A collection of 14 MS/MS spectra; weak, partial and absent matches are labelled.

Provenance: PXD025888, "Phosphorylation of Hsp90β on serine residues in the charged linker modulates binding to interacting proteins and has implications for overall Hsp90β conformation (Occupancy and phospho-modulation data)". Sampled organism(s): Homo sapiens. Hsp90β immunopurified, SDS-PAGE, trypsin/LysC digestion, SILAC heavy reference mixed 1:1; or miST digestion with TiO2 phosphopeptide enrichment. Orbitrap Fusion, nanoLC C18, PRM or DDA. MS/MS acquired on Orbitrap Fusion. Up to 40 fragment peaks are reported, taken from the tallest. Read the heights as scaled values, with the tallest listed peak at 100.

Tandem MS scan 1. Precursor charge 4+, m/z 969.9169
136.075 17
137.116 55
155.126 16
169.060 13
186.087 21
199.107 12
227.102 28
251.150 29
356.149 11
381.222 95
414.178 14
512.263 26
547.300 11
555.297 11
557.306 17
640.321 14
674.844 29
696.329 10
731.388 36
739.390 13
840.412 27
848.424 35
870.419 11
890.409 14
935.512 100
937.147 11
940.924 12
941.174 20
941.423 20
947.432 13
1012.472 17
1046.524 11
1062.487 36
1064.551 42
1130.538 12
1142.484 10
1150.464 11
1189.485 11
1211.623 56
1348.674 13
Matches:
#1 ANTS(ph)GDFEK(+8)DDDAYK(+8)TEDSDDIHFEPVVQMPEK(+8) | 70%
#2 ANT(ph)SGDFEK(+8)DDDAYK(+8)TEDSDDIHFEPVVQMPEK(+8) | 25%
Fragment assignments under the best match: 155.126 = y_1 +K(+8); 381.222 = y_3 +PE; 512.263 = y_4 +M; 640.321 = y_5 +Q; 739.390 = y_6 +V; 935.512 = y_8 +PV; 1064.551 = y_9 +E; 1211.623 = y_10 +F; 1348.674 = y_11 +H; 674.844 = y_11(2+); 731.388 = y_12(2+) +I; 947.432 = y_16(2+); 1062.487 = y_18(2+) +TE; 1130.538 = y_19(2+) +K(+8); 186.087 = b_2 +AN; 137.116 = y_1-H2O; 169.060 = b_2-NH3; 199.107 = EP-CO internal; 227.102 = EP internal; 251.150 = IH internal; 414.178 = HFE internal; 555.297 = PVVQM internal; 136.075 = immonium Y

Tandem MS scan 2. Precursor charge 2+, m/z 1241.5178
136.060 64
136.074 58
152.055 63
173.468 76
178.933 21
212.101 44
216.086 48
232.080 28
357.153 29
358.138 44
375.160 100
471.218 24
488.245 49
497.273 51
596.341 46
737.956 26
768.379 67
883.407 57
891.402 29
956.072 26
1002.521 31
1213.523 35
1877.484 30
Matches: unassigned

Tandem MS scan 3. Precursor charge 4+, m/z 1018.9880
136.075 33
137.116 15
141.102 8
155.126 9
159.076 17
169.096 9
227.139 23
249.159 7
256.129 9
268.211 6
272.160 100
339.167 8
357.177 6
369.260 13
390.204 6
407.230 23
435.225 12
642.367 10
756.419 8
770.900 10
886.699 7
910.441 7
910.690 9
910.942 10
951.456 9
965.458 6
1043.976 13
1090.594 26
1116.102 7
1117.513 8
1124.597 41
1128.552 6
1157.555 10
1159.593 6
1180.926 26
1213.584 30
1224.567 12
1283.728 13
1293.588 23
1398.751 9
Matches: none found

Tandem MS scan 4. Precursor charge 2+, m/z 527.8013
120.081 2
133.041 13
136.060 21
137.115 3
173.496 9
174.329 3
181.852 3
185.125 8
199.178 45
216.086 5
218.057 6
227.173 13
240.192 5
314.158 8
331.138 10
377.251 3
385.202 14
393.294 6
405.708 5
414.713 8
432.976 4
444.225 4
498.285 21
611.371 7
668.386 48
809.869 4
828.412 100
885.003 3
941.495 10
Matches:
#1 LLC(cam)GLLAER(+10) | 99%
Mass error: +0.0 ppm; Bond coverage: 8 of 8; Protein's organism: Homo sapiens; Residues whose order the peaks leave open: none
Fragment assignments: 185.125 = y_1 +R(+10); 314.158 = y_2 +E; 385.202 = y_3 +A; 498.285 = y_4 +L; 611.371 = y_5 +L; 668.386 = y_6 +G; 828.412 = y_7 +C(cam); 414.713 = y_7(2+); 941.495 = y_8 +L; 227.173 = b_2 +LL; 444.225 = b_4 +C(cam)G; 405.708 = y_7-H2O(2+); 199.178 = a_2; 218.057 = C(cam)G internal; 331.138 = LC(cam)G internal; 133.041 = immonium C(cam)

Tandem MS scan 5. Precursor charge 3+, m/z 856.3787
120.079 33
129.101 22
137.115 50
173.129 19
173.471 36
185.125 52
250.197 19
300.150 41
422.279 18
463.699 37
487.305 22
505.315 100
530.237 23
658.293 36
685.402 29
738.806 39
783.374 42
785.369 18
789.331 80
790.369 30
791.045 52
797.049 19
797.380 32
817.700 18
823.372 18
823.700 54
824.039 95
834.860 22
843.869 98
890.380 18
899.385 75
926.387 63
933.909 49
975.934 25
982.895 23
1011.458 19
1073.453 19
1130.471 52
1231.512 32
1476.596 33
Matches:
#1 K(+8)LTAT(ph)PT(ph)PLGGMTGFHMQTEDR(+10) | 90%
#2 K(+8)LT(ph)ATPT(ph)PLGGMTGFHMQTEDR(+10) | 5%
Mass error: +1.0 ppm; Bond coverage: 14 of 21; Protein's organism: Homo sapiens; Residues whose order the peaks leave open: K1-L2, T3-A4, P6-T7, P8-L9, G10-M12, T19-E20
Fragment assignments under the best match: 185.125 = y_1 +R(+10); 300.150 = y_2 +D; 530.237 = y_4 +TE; 658.293 = y_5 +Q; 789.331 = y_6 +M; 926.387 = y_7 +H; 463.699 = y_7(2+); 1073.453 = y_8 +F; 1130.471 = y_9 +G; 1231.512 = y_10 +T; 1476.596 = y_13 +GGM; 738.806 = y_13(2+); 843.869 = y_15(2+) +PL; 982.895 = y_17(2+) +PT(ph); 250.197 = b_2 +K(+8)L; 422.279 = b_4 +TA; 834.860 = y_15-H2O(2+); 933.909 = y_17-H3PO4(2+); 505.315 = b_5-H3PO4; 783.374 = b_7-H3PO4; 823.700 = precursor-H3PO4(3+); 120.079 = immonium F; 824.039 = precursor-H3PO4(3+) M+1

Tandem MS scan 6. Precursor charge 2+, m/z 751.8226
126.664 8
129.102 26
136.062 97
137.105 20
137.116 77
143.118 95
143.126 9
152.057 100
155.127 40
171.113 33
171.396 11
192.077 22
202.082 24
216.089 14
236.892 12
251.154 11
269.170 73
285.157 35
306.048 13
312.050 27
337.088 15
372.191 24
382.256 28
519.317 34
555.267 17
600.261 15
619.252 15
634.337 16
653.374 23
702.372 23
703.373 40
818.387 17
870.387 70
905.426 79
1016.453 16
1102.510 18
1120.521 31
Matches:
#1 GLNSQSS(ph)DDHLNK(+8) | 80%
#2 GLNSQS(ph)SDDHLNK(+8) | 15%
Fragment assignments under the best match: 155.127 = y_1 +K(+8); 269.170 = y_2 +N; 382.256 = y_3 +L; 519.317 = y_4 +H; 634.337 = y_5 +D; 171.113 = b_2 +GL; 285.157 = b_3 +N; 372.191 = b_4 +S; 137.116 = y_1-H2O; 818.387 = y_7-H3PO4; 905.426 = y_8-H3PO4; 1120.521 = y_10-H3PO4; 143.118 = a_2; 202.082 = NS internal; 251.154 = HL internal

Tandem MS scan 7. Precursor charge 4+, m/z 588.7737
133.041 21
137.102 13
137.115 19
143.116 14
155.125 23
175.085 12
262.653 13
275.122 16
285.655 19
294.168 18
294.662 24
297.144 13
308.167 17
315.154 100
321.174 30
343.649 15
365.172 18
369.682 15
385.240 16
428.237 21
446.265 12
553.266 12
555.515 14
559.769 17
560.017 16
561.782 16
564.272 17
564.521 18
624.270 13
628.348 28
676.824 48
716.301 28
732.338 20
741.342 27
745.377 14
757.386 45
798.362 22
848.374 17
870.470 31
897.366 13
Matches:
#1 R(+10)K(+8)TS(ph)DANETEDHLESLIC(cam)K(+8) | 75%
#2 R(+10)K(+8)T(ph)SDANETEDHLESLIC(cam)K(+8) | 25%
Protein's organism: Homo sapiens
Fragment assignments under the best match: 155.125 = y_1 +K(+8); 315.154 = y_2 +C(cam); 428.237 = y_3 +I; 628.348 = y_5 +SL; 757.386 = y_6 +E; 870.470 = y_7 +L; 561.782 = y_9(2+) +DH; 676.824 = y_11(2+) +TE; 741.342 = y_12(2+) +E; 343.649 = b_5(2+); 137.115 = y_1-H2O; 297.144 = y_2-H2O; 262.653 = y_4-NH3(2+); 732.338 = y_12-H2O(2+); 294.662 = b_5-H3PO4(2+); 624.270 = b_11-H3PO4(2+); 897.366 = b_15-H2O(2+); 564.272 = precursor-H3PO4(4+); 133.041 = immonium C(cam); 564.521 = precursor-H3PO4(4+) M+1

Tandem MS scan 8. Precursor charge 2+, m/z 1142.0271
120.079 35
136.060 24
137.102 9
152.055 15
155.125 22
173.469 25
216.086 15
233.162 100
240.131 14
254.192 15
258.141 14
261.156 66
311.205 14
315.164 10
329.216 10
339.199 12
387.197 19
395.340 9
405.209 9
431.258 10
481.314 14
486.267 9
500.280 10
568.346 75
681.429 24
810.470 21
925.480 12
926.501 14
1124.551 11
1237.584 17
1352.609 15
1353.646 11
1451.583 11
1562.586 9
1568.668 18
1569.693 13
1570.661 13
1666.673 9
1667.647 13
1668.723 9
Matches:
#1 FIIGSVSEDNS(ph)EDEISNLVK(+8) | 95%
Mass error: -2.2 ppm; Bond coverage: 9 of 19; Protein's organism: Homo sapiens; Residues whose order the peaks leave open: F1-I2, I3-G4, S5-V6, S7-D13, N17-L18
Fragment assignments: 155.125 = y_1 +K(+8); 254.192 = y_2 +V; 481.314 = y_4 +NL; 568.346 = y_5 +S; 681.429 = y_6 +I; 810.470 = y_7 +E; 1666.673 = y_14; 261.156 = b_2 +FI; 431.258 = b_4 +IG; 500.280 = b_5-H2O; 233.162 = a_2; 240.131 = IGS-H2O internal; 258.141 = IGS internal; 315.164 = ISN internal; 120.079 = immonium F

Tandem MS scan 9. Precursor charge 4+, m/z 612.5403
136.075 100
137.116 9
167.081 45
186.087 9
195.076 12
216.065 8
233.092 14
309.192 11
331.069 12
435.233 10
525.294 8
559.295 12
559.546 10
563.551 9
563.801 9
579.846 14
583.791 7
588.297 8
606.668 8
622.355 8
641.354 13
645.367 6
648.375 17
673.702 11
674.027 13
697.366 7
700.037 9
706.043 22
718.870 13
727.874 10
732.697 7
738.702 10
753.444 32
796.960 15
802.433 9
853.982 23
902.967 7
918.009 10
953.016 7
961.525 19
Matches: unassigned

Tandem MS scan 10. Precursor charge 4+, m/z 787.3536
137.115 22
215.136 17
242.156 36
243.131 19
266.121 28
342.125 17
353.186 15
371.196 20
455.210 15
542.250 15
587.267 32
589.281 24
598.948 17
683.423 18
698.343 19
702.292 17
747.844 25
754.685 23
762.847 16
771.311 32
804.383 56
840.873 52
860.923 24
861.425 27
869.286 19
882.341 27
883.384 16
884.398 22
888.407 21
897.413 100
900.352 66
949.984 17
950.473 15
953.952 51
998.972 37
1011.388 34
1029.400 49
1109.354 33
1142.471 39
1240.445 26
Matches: unknown

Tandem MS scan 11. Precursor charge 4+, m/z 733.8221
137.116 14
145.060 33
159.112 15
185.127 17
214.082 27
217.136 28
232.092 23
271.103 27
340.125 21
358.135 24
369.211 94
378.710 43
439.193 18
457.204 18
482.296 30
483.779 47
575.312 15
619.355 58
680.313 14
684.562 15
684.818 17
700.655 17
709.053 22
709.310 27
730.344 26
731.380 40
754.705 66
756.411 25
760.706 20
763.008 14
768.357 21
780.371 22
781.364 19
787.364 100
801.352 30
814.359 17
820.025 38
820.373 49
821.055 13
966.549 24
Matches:
#1 SGSGSVGNGSSR(+10)YS(ph)PSQNS(ph)PIHHIPSR(+10) | 50%
#2 SGSGSVGNGSS(ph)R(+10)YSPSQNS(ph)PIHHIPSR(+10) | 10%
#3 SGS(ph)GSVGNGSSR(+10)YSPSQNS(ph)PIHHIPSR(+10) | 10%
#4 SGSGSVGNGS(ph)SR(+10)YSPSQNS(ph)PIHHIPSR(+10) | 10%
#5 something unlisted | 20%
Protein's organism: Homo sapiens
Fragment assignments under the best match: 185.127 = y_1 +R(+10); 369.211 = y_3 +PS; 482.296 = y_4 +I; 619.355 = y_5 +H; 756.411 = y_6 +H; 378.710 = y_6(2+); 966.549 = y_8 +PI; 483.779 = y_8(2+); 780.371 = y_13(2+); 763.008 = y_19(3+); 820.025 = y_21(3+) +GN; 145.060 = b_2 +SG; 232.092 = b_3 +S; 575.312 = y_10-H3PO4(2+); 731.380 = y_13-H3PO4(2+); 214.082 = b_3-H2O; 271.103 = b_4-H2O; 358.135 = b_5-H2O; 457.204 = b_6-H2O; 820.373 = y_21(3+) M+1

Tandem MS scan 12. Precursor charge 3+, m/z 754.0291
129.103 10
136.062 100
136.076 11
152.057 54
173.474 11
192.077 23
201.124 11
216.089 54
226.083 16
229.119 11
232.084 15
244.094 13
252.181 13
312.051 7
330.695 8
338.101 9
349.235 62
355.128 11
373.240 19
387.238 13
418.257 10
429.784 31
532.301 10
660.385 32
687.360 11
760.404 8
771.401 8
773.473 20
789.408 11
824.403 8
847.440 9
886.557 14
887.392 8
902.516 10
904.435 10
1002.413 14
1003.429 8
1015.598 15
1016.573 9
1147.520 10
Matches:
#1 R(+10)LK(+8)EDILENEDEQNS(ph)PPK(+8) | 99%
Mass error: +1.1 ppm; Bond coverage: 8 of 17; Protein's organism: Homo sapiens; Residues whose order the peaks leave open: R1-D5, N9-E10, E12-S15, P17-K18
Fragment assignments: 252.181 = y_2 +PK(+8); 349.235 = y_3 +P; 887.392 = y_7; 1002.413 = y_8 +D; 660.385 = b_5; 330.695 = b_5(2+); 773.473 = b_6 +I; 387.238 = b_6(2+); 886.557 = b_7 +L; 1015.598 = b_8 +E; 687.360 = b_11(2+) +NED; 418.257 = y_4-H3PO4; 532.301 = y_5-H3PO4; 789.408 = y_7-H3PO4; 904.435 = y_8-H3PO4; 1147.520 = y_10-H3PO4; 1003.429 = y_8 M+1

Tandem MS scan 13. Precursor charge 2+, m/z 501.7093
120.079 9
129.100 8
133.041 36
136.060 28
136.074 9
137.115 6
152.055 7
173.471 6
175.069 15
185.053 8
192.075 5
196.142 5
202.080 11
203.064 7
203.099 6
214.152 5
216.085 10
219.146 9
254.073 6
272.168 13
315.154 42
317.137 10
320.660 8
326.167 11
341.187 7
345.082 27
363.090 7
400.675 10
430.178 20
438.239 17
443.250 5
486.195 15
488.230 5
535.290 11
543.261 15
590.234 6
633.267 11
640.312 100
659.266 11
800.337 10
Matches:
#1 DSC(cam)PLDC(cam)K(+8) | 99%
Mass error: +0.3 ppm; Bond coverage: 5 of 7; Protein's organism: Homo sapiens; Residues whose order the peaks leave open: D1-S2, C7-K8
Fragment assignments: 315.154 = y_2 +C(cam)K(+8); 430.178 = y_3 +D; 543.261 = y_4 +L; 640.312 = y_5 +P; 320.660 = y_5(2+); 800.337 = y_6 +C(cam); 400.675 = y_6(2+); 203.064 = b_2 +DS; 363.090 = b_3 +C(cam); 137.115 = y_1-H2O; 185.053 = b_2-H2O; 345.082 = b_3-H2O; 175.069 = a_2; 326.167 = PLD internal; 486.195 = C(cam)PLD internal; 133.041 = immonium C(cam)

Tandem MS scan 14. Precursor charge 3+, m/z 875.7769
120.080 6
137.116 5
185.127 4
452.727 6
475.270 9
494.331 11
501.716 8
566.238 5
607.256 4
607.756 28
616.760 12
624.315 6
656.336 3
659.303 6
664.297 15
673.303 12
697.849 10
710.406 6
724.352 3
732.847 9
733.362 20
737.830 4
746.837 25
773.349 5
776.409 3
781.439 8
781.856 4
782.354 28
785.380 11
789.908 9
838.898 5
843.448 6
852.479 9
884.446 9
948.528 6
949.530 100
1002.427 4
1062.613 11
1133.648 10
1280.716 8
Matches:
#1 R(+10)R(+10)GS(ph)SGSVDETLFALPAASEPVIR(+10) | 35%
#2 R(+10)R(+10)GSS(ph)GSVDETLFALPAASEPVIR(+10) | 35%
#3 R(+10)R(+10)GSSGS(ph)VDETLFALPAASEPVIR(+10) | 30%
Protein's organism: Homo sapiens
Fragment assignments under the best match: 185.127 = y_1 +R(+10); 494.331 = y_4 +PVI; 710.406 = y_6 +SE; 781.439 = y_7 +A; 852.479 = y_8 +A; 949.530 = y_9 +P; 475.270 = y_9(2+); 1062.613 = y_10 +L; 1133.648 = y_11 +A; 1280.716 = y_12 +F; 1002.427 = b_9; 501.716 = b_9(2+); 566.238 = b_10(2+) +E; 616.760 = b_11(2+) +T; 673.303 = b_12(2+) +L; 746.837 = b_13(2+) +F; 782.354 = b_14(2+) +A; 838.898 = b_15(2+) +L; 452.727 = b_9-H3PO4(2+); 607.756 = b_11-H2O(2+); 624.315 = b_12-H3PO4(2+); 664.297 = b_12-H2O(2+); 697.849 = b_13-H3PO4(2+); 737.830 = b_13-H2O(2+); 733.362 = b_14-H3PO4(2+); 773.349 = b_14-H2O(2+); 789.908 = b_15-H3PO4(2+); 120.080 = immonium F